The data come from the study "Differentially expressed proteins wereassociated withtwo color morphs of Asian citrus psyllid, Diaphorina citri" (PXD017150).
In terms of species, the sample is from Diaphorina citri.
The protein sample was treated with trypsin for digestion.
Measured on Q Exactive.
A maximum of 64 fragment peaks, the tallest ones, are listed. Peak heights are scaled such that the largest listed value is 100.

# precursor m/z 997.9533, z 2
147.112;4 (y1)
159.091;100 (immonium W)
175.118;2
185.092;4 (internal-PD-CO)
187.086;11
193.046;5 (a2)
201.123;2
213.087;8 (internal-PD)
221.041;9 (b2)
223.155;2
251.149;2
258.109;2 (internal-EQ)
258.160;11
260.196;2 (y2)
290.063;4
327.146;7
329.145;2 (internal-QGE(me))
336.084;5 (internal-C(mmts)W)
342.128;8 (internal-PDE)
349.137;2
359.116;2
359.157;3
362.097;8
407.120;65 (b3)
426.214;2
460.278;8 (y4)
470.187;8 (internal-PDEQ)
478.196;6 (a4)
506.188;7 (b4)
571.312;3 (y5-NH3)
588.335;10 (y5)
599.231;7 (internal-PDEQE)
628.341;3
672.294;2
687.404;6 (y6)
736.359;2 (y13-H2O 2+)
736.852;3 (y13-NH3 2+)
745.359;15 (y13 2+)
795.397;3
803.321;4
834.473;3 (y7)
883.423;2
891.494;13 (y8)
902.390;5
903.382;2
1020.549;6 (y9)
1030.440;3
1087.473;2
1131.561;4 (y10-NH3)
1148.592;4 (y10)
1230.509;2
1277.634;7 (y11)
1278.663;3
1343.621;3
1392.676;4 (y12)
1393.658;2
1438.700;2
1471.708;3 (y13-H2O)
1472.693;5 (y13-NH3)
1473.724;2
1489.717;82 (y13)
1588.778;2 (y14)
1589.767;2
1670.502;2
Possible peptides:
1. AC(mmts)WVPDEQEGFVQGE(me)IK - fairly high, 90%
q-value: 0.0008; Protein match: Myosin heavy chain, muscle-like isoform X2 (LOC103524328, A0A3Q0JLG5); Residues: 38-54; Protein's organism: Diaphorina citri; Stretches of unproven order: A1-C2, G14-E15